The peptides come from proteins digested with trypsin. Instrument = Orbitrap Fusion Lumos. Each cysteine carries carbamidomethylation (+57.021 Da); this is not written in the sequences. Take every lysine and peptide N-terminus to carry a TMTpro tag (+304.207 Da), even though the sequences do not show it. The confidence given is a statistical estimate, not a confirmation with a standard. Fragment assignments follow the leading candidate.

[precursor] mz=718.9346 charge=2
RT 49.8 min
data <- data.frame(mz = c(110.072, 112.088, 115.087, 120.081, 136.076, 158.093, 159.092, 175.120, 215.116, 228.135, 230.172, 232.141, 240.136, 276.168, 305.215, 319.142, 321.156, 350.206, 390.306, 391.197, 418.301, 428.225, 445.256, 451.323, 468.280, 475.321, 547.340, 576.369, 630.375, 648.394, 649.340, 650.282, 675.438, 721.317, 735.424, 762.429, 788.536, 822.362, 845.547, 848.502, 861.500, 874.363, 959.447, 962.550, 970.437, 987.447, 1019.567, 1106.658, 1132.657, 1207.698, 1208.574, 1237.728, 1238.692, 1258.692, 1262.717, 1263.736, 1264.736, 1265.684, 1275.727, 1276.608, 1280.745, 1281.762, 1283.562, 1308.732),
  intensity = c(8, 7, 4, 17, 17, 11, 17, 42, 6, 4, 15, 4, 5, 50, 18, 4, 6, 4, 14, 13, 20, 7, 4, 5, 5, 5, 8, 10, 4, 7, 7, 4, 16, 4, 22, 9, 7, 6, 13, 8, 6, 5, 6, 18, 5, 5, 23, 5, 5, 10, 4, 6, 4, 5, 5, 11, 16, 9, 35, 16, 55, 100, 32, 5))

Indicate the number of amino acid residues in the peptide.
Number of residues: 11.

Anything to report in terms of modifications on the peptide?
No, none.

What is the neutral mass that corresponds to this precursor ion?
1435.855 Da; that is (m/z − 1.00728) times 2.

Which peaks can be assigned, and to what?
- y(1)+ +R, 175.120
- y(2)+ +G, 232.141
- y(4)+ +NV, 445.256
- y(6)+ +GF, 649.340
- y(7)+ +L, 762.429
- y(8)+ +V, 861.500
- y(9)+ +T, 962.550
- y(10)+ +G, 1019.567
- b(1)+ +I, 418.301
- b(2)+ +G, 475.321
- b(3)+ +T, 576.369
- b(4)+ +V, 675.438
- b(6)+ +LG, 845.547
- b(8)+ +FN, 1106.658
- y(1)-NH3+, 158.093
- y(2)-NH3+, 215.116
- y(4)-NH3+, 428.225
- a(1)+, 390.306
- GFN internal, 319.142
- R-NH3 immonium, 112.088
- F immonium, 120.081
- intact tag, 305.215

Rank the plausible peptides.
IGTVLGFNVGR
ID confidence: 99%

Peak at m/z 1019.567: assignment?
At m/z 1019.567: y(10)+, corresponding to the last 10 residues (GTVLGFNVGR), charge 1+.

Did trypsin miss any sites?
There are none.

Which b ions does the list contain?
b1, b2, b3, b4, b6 and b8.